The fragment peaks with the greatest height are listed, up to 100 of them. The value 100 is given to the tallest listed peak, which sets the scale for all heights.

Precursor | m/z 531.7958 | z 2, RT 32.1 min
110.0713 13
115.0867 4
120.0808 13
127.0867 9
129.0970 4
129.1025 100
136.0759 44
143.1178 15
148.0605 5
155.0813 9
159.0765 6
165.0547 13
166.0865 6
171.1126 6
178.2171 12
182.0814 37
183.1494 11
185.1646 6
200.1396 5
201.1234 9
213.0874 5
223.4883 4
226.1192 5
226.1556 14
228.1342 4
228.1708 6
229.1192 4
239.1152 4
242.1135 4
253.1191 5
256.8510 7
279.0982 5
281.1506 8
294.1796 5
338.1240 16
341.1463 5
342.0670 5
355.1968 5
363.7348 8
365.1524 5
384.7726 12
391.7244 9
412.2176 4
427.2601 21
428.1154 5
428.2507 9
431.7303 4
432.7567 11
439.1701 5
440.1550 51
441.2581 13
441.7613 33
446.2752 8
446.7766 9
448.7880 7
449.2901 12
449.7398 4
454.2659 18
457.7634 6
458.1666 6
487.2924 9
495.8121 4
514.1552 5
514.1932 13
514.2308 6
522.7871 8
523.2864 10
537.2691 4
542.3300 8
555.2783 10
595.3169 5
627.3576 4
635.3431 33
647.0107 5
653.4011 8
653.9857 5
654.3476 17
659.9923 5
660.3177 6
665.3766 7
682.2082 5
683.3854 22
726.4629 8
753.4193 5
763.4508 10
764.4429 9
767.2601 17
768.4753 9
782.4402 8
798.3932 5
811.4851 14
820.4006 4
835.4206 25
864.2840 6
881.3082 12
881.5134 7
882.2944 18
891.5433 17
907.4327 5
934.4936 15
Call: KVQPEVTVY 55% or another sequence or form 45%
Marked peaks: 136.08 = imm(Y), 182.08 = y1, 835.42 = y7, 934.49 = y8, 441.26 = b8^2, 523.29 = precursor-NH3^2, 391.72 = b7^2, 782.44 = b7, 522.79 = precursor-H2O^2, 281.15 = y2, 881.51 = b8, 228.17 = b2
Likely interfering peptide: AVKERIAKF (2+), giving 166.09 = y1, 171.11 = b2, 294.18 = y2, 428.25 = b4, 763.45 = y6, 768.48 = b7, 891.54 = y7

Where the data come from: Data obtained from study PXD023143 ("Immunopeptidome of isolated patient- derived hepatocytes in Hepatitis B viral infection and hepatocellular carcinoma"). The sample analysed here came from Homo sapiens. The sample: extract: HLA-I bound peptides (immunoprecipitation). Prep note: protease digestion skipped. MS/MS on Orbitrap Fusion Lumos, fragmentation by HCD.